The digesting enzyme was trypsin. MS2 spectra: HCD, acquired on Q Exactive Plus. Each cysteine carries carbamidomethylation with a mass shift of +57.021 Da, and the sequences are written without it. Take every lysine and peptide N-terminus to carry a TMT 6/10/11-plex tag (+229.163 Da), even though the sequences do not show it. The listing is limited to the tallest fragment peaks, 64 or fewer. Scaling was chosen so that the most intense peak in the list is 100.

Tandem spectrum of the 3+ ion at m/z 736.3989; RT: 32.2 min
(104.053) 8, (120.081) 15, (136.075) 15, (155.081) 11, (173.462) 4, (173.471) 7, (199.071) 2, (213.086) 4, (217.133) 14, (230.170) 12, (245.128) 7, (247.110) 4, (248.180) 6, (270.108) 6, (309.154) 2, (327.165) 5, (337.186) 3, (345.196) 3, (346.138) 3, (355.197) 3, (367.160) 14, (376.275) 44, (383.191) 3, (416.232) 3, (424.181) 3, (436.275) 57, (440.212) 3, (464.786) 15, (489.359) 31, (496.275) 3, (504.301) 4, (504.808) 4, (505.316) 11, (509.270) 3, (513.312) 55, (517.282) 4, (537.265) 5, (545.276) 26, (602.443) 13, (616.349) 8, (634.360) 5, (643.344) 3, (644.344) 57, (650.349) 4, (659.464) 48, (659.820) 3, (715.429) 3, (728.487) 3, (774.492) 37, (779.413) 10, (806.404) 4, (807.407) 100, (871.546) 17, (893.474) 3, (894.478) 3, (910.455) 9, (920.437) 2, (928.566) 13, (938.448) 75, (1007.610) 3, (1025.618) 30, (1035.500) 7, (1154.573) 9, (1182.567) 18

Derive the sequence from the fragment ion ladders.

The precursor sits at m/z 736.3989 with charge 3+, so the neutral mass is 2206.175 Da.

Reading from the C-terminal end, the y series starts at water plus a proton (19.018):
y1 376.275: +357.257 = K(+229.16)
y2 489.359: +113.084 = L/I
y3 602.443: +113.084 = L/I
y4 659.464: +57.021 = G
y5 774.492: +115.028 = tentatively D
y6 871.546: +97.054 = P
y7 928.566: +57.020 = G
y8 1025.618: +97.052 = P
Last y -> MH+ (whole peptide): 1181.56 = a gap, left open

The b ladder begins at 1.007 (a proton) and is read from the N-terminus:
b1 345.196: +344.189 = D with the terminal +229.16
b2 416.232: +71.036 = A
b3 545.276: +129.044 = E
b4 644.344: +99.068 = V
b5 807.407: +163.063 = Y
b6 938.448: +131.041 = M
b7 1035.500: +97.052 = P
b8 1182.567: +147.067 = F

Combined: DAEVYMPFPGP[115.028 Da]GLLK. These steps give only the mass of each gap. I and L are not distinguished.

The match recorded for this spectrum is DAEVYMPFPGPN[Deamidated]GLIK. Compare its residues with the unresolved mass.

115.028 Da is N[Deamidated], whose residues add up to 115.027.
Calculated mass 2206.175 Da; observed 2206.175 Da.

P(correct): 99%
Peaks accounted for:
| m/z | ion |
|---|---|
| 104.053 | Imm-M |
| 120.081 | Imm-F |
| 136.075 | Imm-Y |
| 155.081 | int. PG |
| 213.086 | int. PN[Deamidated] |
| 217.133 | int. PF-CO |
| 230.170 | cleaved tag |
| 245.128 | int. PF |
| 270.108 | int. GPN[Deamidated] |
| 345.196 | b1+ |
| 367.160 | int. PGPN[Deamidated] |
| 376.275 | y1+ |
| 383.191 | int. PN[Deamidated]GL |
| 416.232 | b2+ |
| 424.181 | int. PGPN[Deamidated]G |
| 436.275 | y6++ |
| 464.786 | y7++ |
| 489.359 | y2+ |
| 496.275 | int. PN[Deamidated]GLI |
| 513.312 | y8++ |
| 517.282 | a3+ |
| 537.265 | int. PGPN[Deamidated]GL |
| 545.276 | b3+ |
| 602.443 | y3+ |
| 616.349 | a4+ |
| 644.344 | b4+ |
| 659.464 | y4+ |
| 774.492 | y5+ |
| 779.413 | a5+ |
| 807.407 | b5+ |
| 871.546 | y6+ |
| 910.455 | a6+ |
| 920.437 | b6-H2O+ |
| 928.566 | y7+ |
| 938.448 | b6+ |
| 1025.618 | y8+ |
| 1035.500 | b7+ |
| 1154.573 | a8+ |
| 1182.567 | b8+ |